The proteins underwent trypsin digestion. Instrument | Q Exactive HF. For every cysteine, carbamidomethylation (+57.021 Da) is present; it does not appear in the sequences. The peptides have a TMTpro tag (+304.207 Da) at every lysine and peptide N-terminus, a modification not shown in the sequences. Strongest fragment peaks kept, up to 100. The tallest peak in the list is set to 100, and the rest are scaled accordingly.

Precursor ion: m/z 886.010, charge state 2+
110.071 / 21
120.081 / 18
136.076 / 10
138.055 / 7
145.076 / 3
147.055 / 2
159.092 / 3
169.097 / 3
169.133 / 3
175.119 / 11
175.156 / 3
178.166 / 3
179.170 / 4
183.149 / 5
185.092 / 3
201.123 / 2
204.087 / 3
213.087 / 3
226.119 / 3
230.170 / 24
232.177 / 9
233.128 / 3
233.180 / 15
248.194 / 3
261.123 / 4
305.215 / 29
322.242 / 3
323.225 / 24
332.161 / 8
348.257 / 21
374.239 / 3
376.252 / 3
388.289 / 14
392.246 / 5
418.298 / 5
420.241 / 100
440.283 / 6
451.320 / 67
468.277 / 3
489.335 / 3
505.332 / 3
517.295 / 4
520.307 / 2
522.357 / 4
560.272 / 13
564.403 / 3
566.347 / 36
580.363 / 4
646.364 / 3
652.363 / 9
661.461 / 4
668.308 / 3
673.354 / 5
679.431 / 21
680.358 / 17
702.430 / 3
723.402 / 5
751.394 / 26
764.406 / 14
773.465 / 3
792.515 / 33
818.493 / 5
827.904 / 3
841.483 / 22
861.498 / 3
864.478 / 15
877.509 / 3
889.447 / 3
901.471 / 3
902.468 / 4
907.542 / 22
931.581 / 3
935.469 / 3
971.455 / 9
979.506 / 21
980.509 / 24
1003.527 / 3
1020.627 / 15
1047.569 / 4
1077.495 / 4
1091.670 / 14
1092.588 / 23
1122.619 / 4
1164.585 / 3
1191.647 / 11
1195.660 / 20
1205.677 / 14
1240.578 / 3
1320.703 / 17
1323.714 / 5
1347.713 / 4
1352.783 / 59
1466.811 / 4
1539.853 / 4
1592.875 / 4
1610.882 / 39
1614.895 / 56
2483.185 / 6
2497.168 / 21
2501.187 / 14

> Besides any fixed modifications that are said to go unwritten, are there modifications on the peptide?
No modifications to list.

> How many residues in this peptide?
10 residues long.

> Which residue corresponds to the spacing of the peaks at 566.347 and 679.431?
The spacing comes out at 113.084. That corresponds to leucine or isoleucine (L/I), residue mass 113.084.

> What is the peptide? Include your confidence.
DPYALDLIDK, 0.99

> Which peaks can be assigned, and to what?
451.320 y1; 566.347 y2; 679.431 y3; 792.515 y4; 907.542 y5; 1020.627 y6; 1091.670 y7; 420.241 b1; 517.295 b2; 680.358 b3; 751.394 b4; 864.478 b5; 979.506 b6; 1092.588 b7; 1205.677 b8; 1320.703 b9; 392.246 a1; 652.363 a3; 723.402 a4; 233.128 internal PY-CO; 261.123 internal PY; 332.161 internal PYA; 560.272 internal PYALD; 673.354 internal PYALDL; 136.076 immonium Y; 305.215 cleaved tag; 980.509 b6 iso1

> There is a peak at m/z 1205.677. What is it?
Assignment for m/z 1205.677: b8, i.e. the first 8 residues (DPYALDLI), charge 1+.

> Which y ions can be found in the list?
y1, y2, y3, y4, y5, y6 and y7.